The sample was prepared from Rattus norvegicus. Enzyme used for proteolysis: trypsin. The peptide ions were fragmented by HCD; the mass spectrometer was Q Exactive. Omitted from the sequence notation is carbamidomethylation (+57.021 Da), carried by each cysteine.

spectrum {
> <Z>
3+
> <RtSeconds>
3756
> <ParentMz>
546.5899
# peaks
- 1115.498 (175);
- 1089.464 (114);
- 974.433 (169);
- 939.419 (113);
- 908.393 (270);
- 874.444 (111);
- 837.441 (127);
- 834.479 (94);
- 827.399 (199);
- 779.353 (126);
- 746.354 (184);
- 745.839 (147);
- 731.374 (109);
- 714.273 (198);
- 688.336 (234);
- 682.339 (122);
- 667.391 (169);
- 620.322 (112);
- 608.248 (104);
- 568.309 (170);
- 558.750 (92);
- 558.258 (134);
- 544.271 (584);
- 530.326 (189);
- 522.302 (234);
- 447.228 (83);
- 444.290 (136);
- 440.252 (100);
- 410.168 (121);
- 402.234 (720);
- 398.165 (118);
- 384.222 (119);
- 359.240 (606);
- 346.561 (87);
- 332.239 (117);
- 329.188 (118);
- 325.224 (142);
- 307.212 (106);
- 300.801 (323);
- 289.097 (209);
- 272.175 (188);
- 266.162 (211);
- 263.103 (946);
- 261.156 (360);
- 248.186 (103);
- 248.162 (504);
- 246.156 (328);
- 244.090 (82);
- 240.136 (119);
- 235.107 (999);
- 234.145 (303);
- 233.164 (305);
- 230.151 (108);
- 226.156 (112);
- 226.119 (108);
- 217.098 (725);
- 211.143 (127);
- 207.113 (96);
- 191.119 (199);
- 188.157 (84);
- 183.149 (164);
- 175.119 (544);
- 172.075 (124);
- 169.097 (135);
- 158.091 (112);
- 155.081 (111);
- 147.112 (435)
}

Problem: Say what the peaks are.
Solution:
147.11	y1 +K
234.15	y2 +S
402.23	y4 +PA
530.33	y5 +K
667.39	y6 +H
1115.50	y9 +CQC
558.26	y9++
688.34	y11++ +FL
745.84	y12++ +D
263.10	b2 +FD
410.17	b3 +F
384.22	y4-H2O
235.11	a2

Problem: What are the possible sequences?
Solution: FDFLCQCHKPASK
Estimated confidence: very high

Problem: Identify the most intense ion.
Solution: The signal at m/z 235.107 corresponds to a2, namely the first 2 residues (FD), charge 1+, minus CO.

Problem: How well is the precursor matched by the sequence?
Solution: The error is -0.7 ppm, given a calculated m/z of 546.5903.

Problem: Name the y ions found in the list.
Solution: y1, y2, y4, y5, y6, y9, y11 and y12.

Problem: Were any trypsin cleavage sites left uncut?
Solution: Missed sites: 0.